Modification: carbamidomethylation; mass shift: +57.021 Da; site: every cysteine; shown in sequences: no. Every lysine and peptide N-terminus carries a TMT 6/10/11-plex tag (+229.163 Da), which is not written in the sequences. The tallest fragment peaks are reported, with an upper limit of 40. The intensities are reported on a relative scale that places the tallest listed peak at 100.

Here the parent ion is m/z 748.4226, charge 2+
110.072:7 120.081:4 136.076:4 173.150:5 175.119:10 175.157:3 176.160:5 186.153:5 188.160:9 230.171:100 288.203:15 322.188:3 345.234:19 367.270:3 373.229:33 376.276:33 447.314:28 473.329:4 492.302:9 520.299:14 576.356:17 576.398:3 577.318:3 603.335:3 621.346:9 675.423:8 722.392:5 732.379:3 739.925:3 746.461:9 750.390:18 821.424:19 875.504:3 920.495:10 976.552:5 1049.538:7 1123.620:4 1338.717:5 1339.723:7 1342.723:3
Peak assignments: 120.081 = immonium F | 230.171 = tag ion | 345.234 = a1 | 373.229 = b1 | 376.276 = y1 | 447.314 = y2 | 492.302 = a2 | 520.299 = b2 | 576.356 = y3 | 603.335 = b3-18 | 621.346 = b3 | 675.423 = y4 | 722.392 = a4 | 732.379 = b4-18 | 746.461 = y5 | 750.390 = b4 | 821.424 = b5 | 875.504 = y6 | 920.495 = b6 | 976.552 = y7 | 1049.538 = b7 | 1123.620 = y8
Candidate peptides: {"E(+14.02)FTEAVEAK": "fairly confident, 90%"}
Theoretical neutral mass: 1494.8336 Da | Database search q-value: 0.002 | Neutral mass: 1494.831 Da

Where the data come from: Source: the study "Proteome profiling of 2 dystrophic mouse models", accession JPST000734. Sample: Mus musculus. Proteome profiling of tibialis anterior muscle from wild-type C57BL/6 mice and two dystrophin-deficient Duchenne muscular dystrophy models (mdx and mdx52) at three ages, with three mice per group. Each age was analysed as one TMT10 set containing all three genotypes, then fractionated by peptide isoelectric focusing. Sample conditions: strain: C57BL/6 background; material: tibialis anterior muscle; health: mixed: healthy and Duchenne muscular dystrophy models; time: 80 weeks of age; multiplexed genotypes: wild type, mdx, mdx52 (3 mice each); fraction: IEF fraction 54. Protease: trypsin. Which instrument and fragmentation? Q Exactive and HCD.